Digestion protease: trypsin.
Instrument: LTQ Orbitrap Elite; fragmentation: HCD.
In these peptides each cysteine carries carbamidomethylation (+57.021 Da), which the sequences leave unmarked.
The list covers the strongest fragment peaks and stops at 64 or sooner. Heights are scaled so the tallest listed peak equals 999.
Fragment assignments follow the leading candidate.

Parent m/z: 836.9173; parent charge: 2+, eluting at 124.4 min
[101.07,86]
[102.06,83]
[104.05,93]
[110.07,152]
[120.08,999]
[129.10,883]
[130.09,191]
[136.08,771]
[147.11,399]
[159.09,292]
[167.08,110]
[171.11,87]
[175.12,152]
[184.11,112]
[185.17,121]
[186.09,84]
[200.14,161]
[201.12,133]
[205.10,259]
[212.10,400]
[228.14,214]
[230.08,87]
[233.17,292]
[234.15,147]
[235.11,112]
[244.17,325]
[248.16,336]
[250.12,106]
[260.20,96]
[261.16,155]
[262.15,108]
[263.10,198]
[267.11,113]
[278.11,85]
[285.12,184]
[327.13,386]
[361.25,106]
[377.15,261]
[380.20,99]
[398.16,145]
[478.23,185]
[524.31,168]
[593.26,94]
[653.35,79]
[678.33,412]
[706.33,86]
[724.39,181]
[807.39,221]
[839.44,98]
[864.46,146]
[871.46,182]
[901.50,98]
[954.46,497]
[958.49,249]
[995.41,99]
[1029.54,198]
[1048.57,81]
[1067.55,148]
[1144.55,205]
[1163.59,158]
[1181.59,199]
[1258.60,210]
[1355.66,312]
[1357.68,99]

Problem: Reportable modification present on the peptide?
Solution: Negative.

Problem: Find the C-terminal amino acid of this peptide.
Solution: Lysine, i.e. K.

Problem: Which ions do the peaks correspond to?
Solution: 120.08 F immonium, 129.10 y1-H2O, 136.08 Y immonium, 678.33 y12++, 147.11 y1, 327.13 int PND, 248.16 y2, 1355.66 y12, 205.10 b2, 958.49 y8, 1258.60 y11, 1144.55 y10, 1029.54 y9, 130.09 y1-NH3, 871.46 y7, 724.39 y6, 524.31 y4, 361.25 y3, 102.06 E immonium, 653.35 y5

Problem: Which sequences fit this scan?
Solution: FGIPNDASFAEYITK
Confidence in the match: almost certain

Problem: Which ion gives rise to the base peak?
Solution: m/z 120.08 is F immonium: the immonium ion of phenylalanine.

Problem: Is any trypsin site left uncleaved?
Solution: There are none.

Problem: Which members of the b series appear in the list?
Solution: b2.